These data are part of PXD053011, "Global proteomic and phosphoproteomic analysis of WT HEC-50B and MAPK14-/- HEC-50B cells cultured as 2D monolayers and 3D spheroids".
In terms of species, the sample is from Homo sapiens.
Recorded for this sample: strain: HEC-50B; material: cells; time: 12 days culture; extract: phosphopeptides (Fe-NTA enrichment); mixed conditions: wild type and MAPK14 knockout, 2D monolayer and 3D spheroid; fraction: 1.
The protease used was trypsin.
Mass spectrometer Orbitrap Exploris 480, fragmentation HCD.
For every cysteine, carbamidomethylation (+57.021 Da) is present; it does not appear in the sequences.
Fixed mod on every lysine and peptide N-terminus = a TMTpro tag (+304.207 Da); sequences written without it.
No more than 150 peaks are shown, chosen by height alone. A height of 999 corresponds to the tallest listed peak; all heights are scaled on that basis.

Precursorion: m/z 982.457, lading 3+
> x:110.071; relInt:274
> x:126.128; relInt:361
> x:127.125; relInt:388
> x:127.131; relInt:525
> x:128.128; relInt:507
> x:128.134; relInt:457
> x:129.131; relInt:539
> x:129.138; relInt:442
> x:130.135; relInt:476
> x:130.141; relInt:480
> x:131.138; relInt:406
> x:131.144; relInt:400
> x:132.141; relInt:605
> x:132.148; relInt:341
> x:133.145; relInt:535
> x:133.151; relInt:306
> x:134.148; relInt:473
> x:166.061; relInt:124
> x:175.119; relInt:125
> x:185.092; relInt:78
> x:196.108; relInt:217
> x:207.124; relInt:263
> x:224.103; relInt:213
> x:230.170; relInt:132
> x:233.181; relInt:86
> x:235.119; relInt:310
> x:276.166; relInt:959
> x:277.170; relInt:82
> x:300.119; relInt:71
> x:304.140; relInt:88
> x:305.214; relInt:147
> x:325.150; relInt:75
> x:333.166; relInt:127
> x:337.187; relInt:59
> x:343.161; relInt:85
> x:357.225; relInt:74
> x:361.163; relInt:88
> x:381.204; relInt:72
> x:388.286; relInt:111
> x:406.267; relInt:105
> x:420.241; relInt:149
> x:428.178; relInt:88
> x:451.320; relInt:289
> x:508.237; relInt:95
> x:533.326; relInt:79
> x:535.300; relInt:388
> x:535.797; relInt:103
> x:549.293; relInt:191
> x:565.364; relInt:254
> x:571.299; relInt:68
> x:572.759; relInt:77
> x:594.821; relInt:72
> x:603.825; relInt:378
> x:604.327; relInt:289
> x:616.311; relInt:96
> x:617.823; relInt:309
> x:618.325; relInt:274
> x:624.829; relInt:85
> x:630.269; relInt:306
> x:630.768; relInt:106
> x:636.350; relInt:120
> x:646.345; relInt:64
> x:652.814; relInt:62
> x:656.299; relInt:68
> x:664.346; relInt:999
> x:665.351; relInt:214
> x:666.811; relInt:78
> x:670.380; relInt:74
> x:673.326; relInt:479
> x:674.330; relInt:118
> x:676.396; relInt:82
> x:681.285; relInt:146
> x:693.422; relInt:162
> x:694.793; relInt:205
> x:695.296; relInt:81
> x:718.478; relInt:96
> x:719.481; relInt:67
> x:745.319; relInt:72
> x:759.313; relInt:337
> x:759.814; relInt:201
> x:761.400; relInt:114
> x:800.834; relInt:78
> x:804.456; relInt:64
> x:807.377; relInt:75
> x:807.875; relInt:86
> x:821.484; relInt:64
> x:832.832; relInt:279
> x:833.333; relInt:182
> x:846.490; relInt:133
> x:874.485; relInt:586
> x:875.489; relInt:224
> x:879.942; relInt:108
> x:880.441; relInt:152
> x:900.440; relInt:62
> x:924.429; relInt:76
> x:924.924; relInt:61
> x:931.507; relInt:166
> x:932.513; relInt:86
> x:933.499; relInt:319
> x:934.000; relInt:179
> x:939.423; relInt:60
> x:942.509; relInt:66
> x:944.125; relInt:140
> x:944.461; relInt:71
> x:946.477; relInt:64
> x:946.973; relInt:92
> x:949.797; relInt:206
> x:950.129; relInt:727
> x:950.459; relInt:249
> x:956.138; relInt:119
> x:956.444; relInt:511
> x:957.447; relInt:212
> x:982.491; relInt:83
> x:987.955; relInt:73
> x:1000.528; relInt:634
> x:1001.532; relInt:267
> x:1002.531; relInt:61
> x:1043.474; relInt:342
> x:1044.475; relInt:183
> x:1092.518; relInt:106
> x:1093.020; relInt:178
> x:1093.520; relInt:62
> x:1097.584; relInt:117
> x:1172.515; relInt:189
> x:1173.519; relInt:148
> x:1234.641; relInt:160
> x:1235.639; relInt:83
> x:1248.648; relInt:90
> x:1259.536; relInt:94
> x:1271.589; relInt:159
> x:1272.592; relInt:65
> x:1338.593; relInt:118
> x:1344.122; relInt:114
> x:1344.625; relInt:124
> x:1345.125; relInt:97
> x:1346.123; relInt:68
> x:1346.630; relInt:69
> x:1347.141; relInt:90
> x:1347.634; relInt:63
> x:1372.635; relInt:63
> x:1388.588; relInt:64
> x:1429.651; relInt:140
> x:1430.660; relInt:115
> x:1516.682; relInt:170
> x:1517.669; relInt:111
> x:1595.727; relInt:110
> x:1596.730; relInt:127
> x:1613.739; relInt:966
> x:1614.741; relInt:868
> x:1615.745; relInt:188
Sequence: TEEPLGS(+79.97)PHPSGTVESPGEGPQDTR, probability 99%
Elemental formula: C114[13C]7H191N32[15N]2O49P; Calculated monoisotopic mass: 2944.3412 Da; Backbone bonds with an ion: 16 of 24; Source protein: Zinc finger protein 446 (ZNF446, Q9NWS9); Location: 131-155; Species: Homo sapiens; Precursor neutral mass: 2944.349 Da; Residues whose order the peaks leave open: T1-E2, P8-H9, P10-G12, P17-E19, P21-D23
Interpreted peaks: 110.071 = imm(H), 126.128 = tag reporter, 127.125 = tag reporter, 127.131 = tag reporter, 128.128 = tag reporter, 128.134 = tag reporter, 129.131 = tag reporter, 129.138 = tag reporter, 130.135 = tag reporter, 130.141 = tag reporter, 131.138 = tag reporter, 131.144 = tag reporter, 132.141 = tag reporter, 132.148 = tag reporter, 133.145 = tag reporter, 133.151 = tag reporter, 134.148 = tag reporter, 175.119 = y1, 185.092 = int(PS), 207.124 = int(PH-CO), 235.119 = int(PH), 276.166 = y2, 277.170 = y2 isotope, 305.214 = cleaved tag, 343.161 = int(PSGT), 535.300 = b2, 616.311 = y5, 617.823 = b9-H3PO4^2+, 618.325 = b9-H3PO4^2+ isotope, 636.350 = a3, 656.299 = y6-NH3, 664.346 = b3, 665.351 = b3 isotope, 666.811 = b9^2+, 673.326 = y6, 674.330 = y6 isotope, 761.400 = b4, 807.377 = y16^2+, 807.875 = y16^2+ isotope, 846.490 = a5, 874.485 = b5, 875.489 = b5 isotope, 924.429 = y18^2+, 924.924 = y18^2+ isotope, 931.507 = b6, 932.513 = b6 isotope, 939.423 = y9-NH3, 946.477 = b16-H3PO4^2+, 946.973 = b16-H3PO4^2+ isotope, 949.797 = precursor-H3PO4^3+, 956.444 = y9, 957.447 = y9 isotope, 1000.528 = b7-H3PO4, 1001.532 = b7-H3PO4 isotope, 1002.531 = b7-H3PO4 2nd isotope, 1043.474 = y10, 1044.475 = y10 isotope, 1092.518 = y22-H3PO4^2+, 1093.020 = y22-H3PO4^2+ isotope, 1093.520 = y22-H3PO4^2+ 2nd isotope, 1097.584 = b8-H3PO4, 1172.515 = y11, 1173.519 = y11 isotope, 1234.641 = b9-H3PO4, 1235.639 = b9-H3PO4 isotope, 1271.589 = y12, 1272.592 = y12 isotope, 1372.635 = y13, 1595.727 = y16-H2O, 1596.730 = y16-H2O isotope, 1613.739 = y16, 1614.741 = y16 isotope, 1615.745 = y16 2nd isotope